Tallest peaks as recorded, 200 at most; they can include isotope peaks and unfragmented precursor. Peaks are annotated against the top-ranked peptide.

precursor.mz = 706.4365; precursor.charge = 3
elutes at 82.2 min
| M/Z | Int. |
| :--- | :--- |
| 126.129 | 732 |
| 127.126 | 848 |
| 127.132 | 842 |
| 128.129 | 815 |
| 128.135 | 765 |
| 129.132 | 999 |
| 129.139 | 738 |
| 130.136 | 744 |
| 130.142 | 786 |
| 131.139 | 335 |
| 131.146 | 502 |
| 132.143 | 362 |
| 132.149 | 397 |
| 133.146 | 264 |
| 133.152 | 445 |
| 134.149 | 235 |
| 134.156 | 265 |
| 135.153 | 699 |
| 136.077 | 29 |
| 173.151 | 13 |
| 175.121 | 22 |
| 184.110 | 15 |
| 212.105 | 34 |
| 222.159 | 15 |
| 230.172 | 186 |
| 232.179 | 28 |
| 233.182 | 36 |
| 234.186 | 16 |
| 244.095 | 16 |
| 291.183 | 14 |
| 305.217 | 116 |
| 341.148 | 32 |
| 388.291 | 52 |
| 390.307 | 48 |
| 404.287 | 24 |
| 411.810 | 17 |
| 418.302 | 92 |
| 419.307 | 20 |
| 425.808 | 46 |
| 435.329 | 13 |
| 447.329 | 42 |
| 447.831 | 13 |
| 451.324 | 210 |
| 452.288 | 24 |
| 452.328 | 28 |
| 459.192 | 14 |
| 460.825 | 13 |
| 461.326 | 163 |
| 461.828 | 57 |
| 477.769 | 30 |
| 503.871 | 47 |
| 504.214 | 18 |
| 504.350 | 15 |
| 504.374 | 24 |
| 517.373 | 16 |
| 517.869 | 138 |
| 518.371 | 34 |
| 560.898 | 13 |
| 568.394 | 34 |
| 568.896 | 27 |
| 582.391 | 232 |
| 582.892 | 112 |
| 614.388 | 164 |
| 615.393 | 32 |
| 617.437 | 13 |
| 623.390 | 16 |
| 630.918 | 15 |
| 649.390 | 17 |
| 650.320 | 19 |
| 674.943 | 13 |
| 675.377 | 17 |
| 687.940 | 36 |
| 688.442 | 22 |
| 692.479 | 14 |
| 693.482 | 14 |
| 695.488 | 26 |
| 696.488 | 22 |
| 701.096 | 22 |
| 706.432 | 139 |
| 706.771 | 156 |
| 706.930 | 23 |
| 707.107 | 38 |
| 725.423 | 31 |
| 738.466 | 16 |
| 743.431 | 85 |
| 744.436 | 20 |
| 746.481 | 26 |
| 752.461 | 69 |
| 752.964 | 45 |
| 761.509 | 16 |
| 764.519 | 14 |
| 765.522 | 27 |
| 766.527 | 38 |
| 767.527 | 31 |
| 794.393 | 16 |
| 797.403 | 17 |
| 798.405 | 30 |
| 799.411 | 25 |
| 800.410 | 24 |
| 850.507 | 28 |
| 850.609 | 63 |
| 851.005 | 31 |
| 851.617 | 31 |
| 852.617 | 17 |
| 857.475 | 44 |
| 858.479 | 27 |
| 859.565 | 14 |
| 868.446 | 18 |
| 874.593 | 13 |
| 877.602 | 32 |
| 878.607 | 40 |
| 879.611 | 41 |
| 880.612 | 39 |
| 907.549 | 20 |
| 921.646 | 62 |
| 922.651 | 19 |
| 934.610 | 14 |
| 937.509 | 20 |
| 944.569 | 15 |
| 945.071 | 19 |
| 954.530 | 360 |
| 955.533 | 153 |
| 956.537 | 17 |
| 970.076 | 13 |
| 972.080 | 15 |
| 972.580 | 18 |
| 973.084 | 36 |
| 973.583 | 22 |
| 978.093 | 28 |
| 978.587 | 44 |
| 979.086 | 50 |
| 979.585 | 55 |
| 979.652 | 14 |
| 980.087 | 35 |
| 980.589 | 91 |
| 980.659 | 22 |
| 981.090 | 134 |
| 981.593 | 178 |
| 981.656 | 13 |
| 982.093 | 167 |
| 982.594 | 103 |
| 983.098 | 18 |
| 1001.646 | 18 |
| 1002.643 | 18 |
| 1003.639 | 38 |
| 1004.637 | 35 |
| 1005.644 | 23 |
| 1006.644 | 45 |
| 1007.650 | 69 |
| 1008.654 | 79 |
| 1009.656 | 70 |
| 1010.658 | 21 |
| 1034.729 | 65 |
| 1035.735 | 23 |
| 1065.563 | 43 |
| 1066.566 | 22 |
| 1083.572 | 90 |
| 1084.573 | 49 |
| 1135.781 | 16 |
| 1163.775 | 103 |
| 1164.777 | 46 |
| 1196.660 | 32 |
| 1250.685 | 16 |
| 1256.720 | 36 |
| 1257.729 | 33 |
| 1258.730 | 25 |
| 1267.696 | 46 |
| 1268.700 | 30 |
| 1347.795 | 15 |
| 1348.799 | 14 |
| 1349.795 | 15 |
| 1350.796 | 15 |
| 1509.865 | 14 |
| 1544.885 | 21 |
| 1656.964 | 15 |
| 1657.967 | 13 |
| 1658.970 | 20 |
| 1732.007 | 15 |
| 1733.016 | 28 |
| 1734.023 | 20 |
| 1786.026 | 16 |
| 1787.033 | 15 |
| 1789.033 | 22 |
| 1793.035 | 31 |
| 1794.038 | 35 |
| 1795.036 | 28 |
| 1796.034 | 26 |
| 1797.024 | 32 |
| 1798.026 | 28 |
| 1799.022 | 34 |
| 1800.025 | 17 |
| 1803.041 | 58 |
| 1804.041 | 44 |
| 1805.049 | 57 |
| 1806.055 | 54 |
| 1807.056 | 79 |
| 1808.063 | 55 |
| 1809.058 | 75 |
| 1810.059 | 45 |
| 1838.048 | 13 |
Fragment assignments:
m/z 451.324: y1
m/z 614.388: y2
m/z 743.431: y3
m/z 857.475: y4
m/z 954.530: y5
m/z 477.769: y5^2+
m/z 1083.572: y6
m/z 1196.660: y7
m/z 1267.696: y8
m/z 850.507: y9^2+
m/z 418.302: b1
m/z 850.609: b2
m/z 425.808: b2^2+
m/z 921.646: b3
m/z 461.326: b3^2+
m/z 1034.729: b4
m/z 517.869: b4^2+
m/z 1163.775: b5
m/z 582.391: b5^2+
m/z 630.918: b6^2+
m/z 687.940: b7^2+
m/z 752.461: b8^2+
m/z 725.423: y3-18
m/z 937.509: y5-17
m/z 1065.563: y6-18
m/z 390.307: a1
m/z 1135.781: a5
m/z 706.432: precursor^3+
m/z 184.110: PN-28 internal
m/z 212.105: PN internal
m/z 244.095: NE internal
m/z 341.148: EPN internal
m/z 504.214: PNEY internal
m/z 504.350: K(+304.21)A internal
m/z 617.437: K(+304.21)AI internal
m/z 746.481: K(+304.21)AIE internal
m/z 136.077: immonium Y
m/z 305.217: tag ion
m/z 126.129: reporter ion
m/z 127.126: reporter ion
m/z 127.132: reporter ion
m/z 128.129: reporter ion
m/z 128.135: reporter ion
m/z 129.132: reporter ion
m/z 129.139: reporter ion
m/z 130.136: reporter ion
m/z 130.142: reporter ion
m/z 131.139: reporter ion
m/z 131.146: reporter ion
m/z 132.143: reporter ion
m/z 132.149: reporter ion
m/z 133.146: reporter ion
m/z 133.152: reporter ion
m/z 134.149: reporter ion
m/z 134.156: reporter ion
m/z 135.153: reporter ion
m/z 419.307: b1 13C
m/z 452.328: y1 13C
m/z 461.828: b3^2+ 13C
m/z 518.371: b4^2+ 13C
m/z 582.892: b5^2+ 13C
m/z 615.393: y2 13C
m/z 688.442: b7^2+ 13C
m/z 706.771: precursor^3+ 13C
m/z 707.107: precursor^3+ 13C2
m/z 744.436: y3 13C
m/z 752.964: b8^2+ 13C
m/z 851.005: y9^2+ 13C
m/z 851.617: b2 13C
m/z 852.617: b2 13C2
m/z 858.479: y4 13C
m/z 922.651: b3 13C
m/z 955.533: y5 13C
m/z 956.537: y5 13C2
m/z 1035.735: b4 13C
m/z 1066.566: y6-18 13C
m/z 1084.573: y6 13C
m/z 1164.777: b5 13C
m/z 1268.700: y8 13C
Peptide matches:
* (+304.21)-LK(+304.21)AIEPNEYK(+304.21) (99%)
Elemental formula: C79[13C]21H164N16[15N]6O26; Matched intensity: 79%; Protein match: Gamma-glutamylcyclotransferase (Ggct, Q9D7X8); Taxon: Mus musculus; Measured neutral mass: 2116.288 Da; Order taken from the database: none

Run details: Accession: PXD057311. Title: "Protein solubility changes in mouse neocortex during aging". Source species: Mus musculus. Recorded for this sample: run type: fraction series; material: neocortex; fraction: basic pH fraction 20. The protease used was trypsin. Instrument: Orbitrap Exploris 480; fragmentation: HCD.